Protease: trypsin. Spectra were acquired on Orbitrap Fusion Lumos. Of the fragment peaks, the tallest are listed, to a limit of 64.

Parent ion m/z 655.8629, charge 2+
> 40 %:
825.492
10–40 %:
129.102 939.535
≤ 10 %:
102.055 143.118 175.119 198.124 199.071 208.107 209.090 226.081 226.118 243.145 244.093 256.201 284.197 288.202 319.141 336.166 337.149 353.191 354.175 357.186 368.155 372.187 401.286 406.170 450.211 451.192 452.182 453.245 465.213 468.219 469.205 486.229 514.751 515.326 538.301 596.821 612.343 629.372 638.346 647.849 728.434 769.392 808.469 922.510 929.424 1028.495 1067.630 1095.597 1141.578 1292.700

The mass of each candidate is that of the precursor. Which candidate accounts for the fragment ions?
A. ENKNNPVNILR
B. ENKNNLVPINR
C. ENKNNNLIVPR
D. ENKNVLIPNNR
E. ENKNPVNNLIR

E
Matched b and y ions stand at 10 for A, 8 for B, 7 for C, 7 for D and 12 for E.

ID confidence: very high
Labelled peaks:
* 102.055 = a1
* 175.119 = y1
* 226.081 = b2-18
* 243.145 = internal NK
* 244.093 = b2
* 288.202 = y2
* 354.175 = b3-18
* 357.186 = internal NKN
* 372.187 = b3
* 401.286 = y3
* 468.219 = b4-18
* 469.205 = b4-17
* 486.229 = b4
* 515.326 = y4
* 538.301 = internal PVNNL
* 612.343 = y5-17
* 629.372 = y5
* 728.434 = y6
* 808.469 = y7-17
* 825.492 = y7
* 922.510 = y8-17
* 939.535 = y8
* 1067.630 = y9